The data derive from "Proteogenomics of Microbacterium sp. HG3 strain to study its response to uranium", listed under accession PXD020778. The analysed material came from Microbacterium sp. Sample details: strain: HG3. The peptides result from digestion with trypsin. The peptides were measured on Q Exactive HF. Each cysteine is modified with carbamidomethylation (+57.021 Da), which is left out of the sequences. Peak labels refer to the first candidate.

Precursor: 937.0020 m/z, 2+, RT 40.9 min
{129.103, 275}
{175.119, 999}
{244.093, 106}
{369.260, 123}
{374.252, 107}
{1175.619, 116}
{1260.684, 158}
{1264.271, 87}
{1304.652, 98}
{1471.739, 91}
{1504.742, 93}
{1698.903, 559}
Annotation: 175.119 y1 | 374.252 y3 | 1175.619 y11 | 1304.652 y12 | 1504.742 y14 | 369.260 b3
Interpretation: VLRAEEAQAMIASEAKR
Assignment confidence: 90%
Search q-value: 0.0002 | Neutral mass: 1871.989 Da | Residues the ladder does not order: V1-R3, A4-E5, A7-E14, A15-K16